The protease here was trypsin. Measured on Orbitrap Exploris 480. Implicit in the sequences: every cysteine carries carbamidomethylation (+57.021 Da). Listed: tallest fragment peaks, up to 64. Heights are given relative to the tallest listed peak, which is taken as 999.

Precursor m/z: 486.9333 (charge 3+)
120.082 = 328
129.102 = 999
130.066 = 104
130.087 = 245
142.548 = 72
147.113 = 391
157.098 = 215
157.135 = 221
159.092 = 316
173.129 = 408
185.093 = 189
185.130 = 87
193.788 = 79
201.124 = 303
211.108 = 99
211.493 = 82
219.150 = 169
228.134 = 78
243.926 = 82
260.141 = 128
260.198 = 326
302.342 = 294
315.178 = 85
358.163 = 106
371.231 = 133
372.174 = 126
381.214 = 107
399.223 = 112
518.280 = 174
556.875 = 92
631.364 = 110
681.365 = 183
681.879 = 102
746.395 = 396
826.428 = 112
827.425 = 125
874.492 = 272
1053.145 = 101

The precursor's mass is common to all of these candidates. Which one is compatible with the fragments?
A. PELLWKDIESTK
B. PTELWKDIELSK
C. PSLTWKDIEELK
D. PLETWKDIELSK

C fits best.

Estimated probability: 0.99
Identified fragments: {"129.102": "y1-H2O+", "130.087": "y1-NH3+", "147.113": "y1+", "157.098": "a2+", "159.092": "W immonium", "173.129": "int SL-CO", "185.093": "b2+", "201.124": "int SL", "260.198": "y2+", "358.163": "int DIE", "371.231": "y3-H2O+", "381.214": "b4-H2O+", "399.223": "b4+", "518.280": "y4+", "631.364": "y5+", "681.365": "y11++", "746.395": "y6+", "874.492": "y7+"}